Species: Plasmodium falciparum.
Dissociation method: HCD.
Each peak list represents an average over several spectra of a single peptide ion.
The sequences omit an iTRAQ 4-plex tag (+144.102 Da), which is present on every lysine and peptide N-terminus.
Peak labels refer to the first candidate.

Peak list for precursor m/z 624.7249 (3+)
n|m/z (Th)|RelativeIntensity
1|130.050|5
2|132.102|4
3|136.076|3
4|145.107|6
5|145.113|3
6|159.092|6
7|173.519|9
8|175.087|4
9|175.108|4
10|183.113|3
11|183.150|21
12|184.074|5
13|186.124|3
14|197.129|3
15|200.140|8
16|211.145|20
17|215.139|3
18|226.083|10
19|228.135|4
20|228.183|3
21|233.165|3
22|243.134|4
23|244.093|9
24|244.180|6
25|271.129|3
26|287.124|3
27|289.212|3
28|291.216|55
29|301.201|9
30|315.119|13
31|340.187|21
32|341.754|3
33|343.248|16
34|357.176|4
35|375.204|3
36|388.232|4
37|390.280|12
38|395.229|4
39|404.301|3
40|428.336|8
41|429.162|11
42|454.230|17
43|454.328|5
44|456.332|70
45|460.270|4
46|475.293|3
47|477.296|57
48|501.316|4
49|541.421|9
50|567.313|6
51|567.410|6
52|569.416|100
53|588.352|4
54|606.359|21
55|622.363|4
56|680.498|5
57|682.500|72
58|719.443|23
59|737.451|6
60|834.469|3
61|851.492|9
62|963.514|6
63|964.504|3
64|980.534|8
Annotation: 569.42 (b4), 682.50 (b5), 456.33 (b3), 477.30 (y2), 291.22 (y1), 719.44 (y4-H2O), 606.36 (y3-H2O), 340.19 (internal PLE), 183.15 (internal LP-CO), 211.15 (internal LP), 454.23 (internal PLEN), 343.25 (b2), 226.08 (internal EN-H2O), 851.49 (y5), 541.42 (a4), 244.09 (internal EN), 428.34 (a3), 200.14 (internal NI-CO), 980.53 (y6), 737.45 (y4), 159.09 (imm(W)), 145.11 (whole tag), 963.51 (y6-NH3), 244.18 (b1), 567.31 (internal PLENI), 228.14 (internal NI), 357.18 (internal LEN), 243.13 (internal LE), 460.27 (y2-NH3), 834.47 (y5-NH3), 215.14 (internal LE-CO), 375.20 (internal NIF), 964.50 (y6-NH3 iso1)
Sequence: VVLLLPLENIFWK, confident, 99%
Elemental formula: C88[13C]6H150N18[15N]2O19
Monoisotopic mass: 1871.1528 Da
Residues whose order the peaks leave open: P6-L7, I10-F11